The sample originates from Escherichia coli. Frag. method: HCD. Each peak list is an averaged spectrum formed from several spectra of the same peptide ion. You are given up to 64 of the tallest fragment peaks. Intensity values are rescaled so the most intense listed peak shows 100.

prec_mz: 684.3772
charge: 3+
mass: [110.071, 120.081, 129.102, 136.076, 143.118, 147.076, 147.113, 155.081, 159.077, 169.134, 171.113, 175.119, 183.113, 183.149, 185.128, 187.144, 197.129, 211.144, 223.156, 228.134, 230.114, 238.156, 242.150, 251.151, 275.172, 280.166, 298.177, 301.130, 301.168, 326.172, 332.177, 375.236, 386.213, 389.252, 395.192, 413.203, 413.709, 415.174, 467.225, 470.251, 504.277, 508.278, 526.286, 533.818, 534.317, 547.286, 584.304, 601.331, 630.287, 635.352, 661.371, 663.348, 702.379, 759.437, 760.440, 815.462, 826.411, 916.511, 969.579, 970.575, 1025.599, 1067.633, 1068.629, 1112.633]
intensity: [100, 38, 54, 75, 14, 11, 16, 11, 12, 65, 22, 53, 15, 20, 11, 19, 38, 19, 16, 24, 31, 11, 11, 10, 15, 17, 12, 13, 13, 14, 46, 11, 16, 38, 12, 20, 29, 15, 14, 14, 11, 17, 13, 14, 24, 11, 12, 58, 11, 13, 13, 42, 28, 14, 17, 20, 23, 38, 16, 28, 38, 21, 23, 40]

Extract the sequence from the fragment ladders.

In neutral form, the 3+ precursor at m/z 684.3772 has a mass of 2050.110 Da.

Stepping through the y ions from the C-terminus, beginning from water plus a proton (19.018):
y1 175.119: +156.101 = R
y3 389.252: +214.133 = a gap consistent with L/I + T
y4 504.277: +115.025 = D
y5 601.331: +97.054 = P
y6 702.379: +101.048 = T
y7 815.462: +113.083 = L/I
y8 916.511: +101.049 = T
y10 1112.633: +196.122 = a gap consistent with P + V
Going from the last y ion to the whole peptide (MH+): 938.48 = an unassigned stretch

b ladder, starting at 1.007 for a proton, read from the N-terminus:
b2 197.129: +196.122 = a gap consistent with P + V
b3 326.172: +129.043 = E
b4 413.203: +87.031 = S
b5 526.286: +113.083 = L/I
b6 663.348: +137.062 = H
b7 826.411: +163.063 = Y

Given the precursor mass, the b ion at 826.411 and the y ion at 1112.633 break bonds that are 113.08 apart: L/I

Partial sequence: [gap 196.122]ESLHYL[gap 196.122]TLTPD[gap 214.133]R. L = Leu or Ile.

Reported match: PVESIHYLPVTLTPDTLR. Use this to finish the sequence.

The gap of 196.122 is PV, calculated 196.121.
The gap of 196.122 is PV, calculated 196.121.
The gap of 214.133 is TL, calculated 214.132.
The peptide's calculated mass is 2050.110 Da.

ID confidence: 0.99
Assigned peaks: 110.071 [imm(H)], 136.076 [imm(Y)], 169.134 [a2], 175.119 [y1], 183.149 [LP-CO internal], 197.129 [b2], 211.144 [LP internal], 223.156 [IH-CO internal], 251.151 [IH internal], 298.177 [a3], 301.130 [HY internal], 301.168 [y5++], 326.172 [b3], 332.177 [b6++], 389.252 [y3], 395.192 [b4-H2O], 413.203 [b4], 413.709 [b7++], 467.225 [ESIH internal], 470.251 [b8++], 504.277 [y4], 526.286 [b5], 584.304 [y5-NH3], 601.331 [y5], 635.352 [a6], 663.348 [b6], 702.379 [y6], 815.462 [y7], 826.411 [b7], 916.511 [y8], 1112.633 [y10]